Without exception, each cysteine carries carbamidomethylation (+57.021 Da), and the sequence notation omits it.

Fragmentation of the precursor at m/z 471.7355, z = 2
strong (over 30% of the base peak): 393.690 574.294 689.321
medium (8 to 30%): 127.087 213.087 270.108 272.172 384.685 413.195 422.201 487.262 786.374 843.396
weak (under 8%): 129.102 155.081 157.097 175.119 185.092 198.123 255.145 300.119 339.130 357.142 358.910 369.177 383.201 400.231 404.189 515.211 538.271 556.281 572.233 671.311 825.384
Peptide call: VGPDSSQPR, 0.99
Chemical formula: C38H63N13O15; Theoretical neutral mass: 941.4567 Da; Error: -0.2 ppm; Share of listed intensity explained: 97%; Backbone bonds with an ion: 8 of 8; Measured neutral mass: 941.456 Da; Order taken from the database: none
Identified fragments: {"175.12": "y_1", "272.17": "y_2", "400.23": "y_3", "487.26": "y_4", "574.29": "y_5", "689.32": "y_6", "786.37": "y_7", "393.69": "y_7^2+", "843.40": "y_8", "422.20": "y_8^2+", "157.10": "b_2", "369.18": "b_4", "255.15": "y_2-17", "383.20": "y_3-17", "556.28": "y_5-18", "384.69": "y_7-18^2+", "825.38": "y_8-18", "413.20": "y_8-18^2+", "129.10": "a_2", "127.09": "int(GP-28)", "155.08": "int(GP)", "185.09": "int(PD-28)", "213.09": "int(PD)", "270.11": "int(GPD)", "300.12": "int(PDS)", "357.14": "int(GPDS)", "515.21": "int(PDSSQ)"}

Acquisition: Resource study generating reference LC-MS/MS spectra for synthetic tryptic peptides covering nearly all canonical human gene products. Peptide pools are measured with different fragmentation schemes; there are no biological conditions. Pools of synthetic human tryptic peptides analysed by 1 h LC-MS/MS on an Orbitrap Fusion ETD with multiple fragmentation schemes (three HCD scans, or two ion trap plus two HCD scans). Sample conditions: run type: standard. Fragmentation type: HCD. Material: synthetic peptides.